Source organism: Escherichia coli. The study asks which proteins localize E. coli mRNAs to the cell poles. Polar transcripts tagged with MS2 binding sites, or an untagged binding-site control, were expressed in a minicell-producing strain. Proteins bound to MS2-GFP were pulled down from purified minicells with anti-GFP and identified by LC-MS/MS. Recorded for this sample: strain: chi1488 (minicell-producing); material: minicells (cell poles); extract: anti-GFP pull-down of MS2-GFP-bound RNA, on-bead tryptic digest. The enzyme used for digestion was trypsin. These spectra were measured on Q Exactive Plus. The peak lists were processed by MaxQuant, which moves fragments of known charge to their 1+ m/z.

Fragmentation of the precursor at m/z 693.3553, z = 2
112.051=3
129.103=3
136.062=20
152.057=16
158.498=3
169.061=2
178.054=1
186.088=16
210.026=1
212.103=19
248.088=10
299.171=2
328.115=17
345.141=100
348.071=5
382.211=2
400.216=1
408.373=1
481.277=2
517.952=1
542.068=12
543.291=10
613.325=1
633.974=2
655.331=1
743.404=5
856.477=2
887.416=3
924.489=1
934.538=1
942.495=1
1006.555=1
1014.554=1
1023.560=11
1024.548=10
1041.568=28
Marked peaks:
345.141  y3
1041.568  b10
212.103  internal PN
328.115  y3-17
186.088  b2
1023.560  b10-18
248.088  y2
1024.548  b10-17
887.416  y8
382.211  b4-18
299.171  b3
169.061  b2-17
481.277  b5-18
924.489  b9-18
400.216  b4
942.495  b9
613.325  b6
ID: ANITVNKNSVPND (almost certain, 99%)
Modifications: none
Calculated mass: 1384.6947 Da
Bonds covered: 8 of 12
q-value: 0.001
Organism: Escherichia coli
Residues the ladder does not order: A1-N2, K7-S9, N12-D13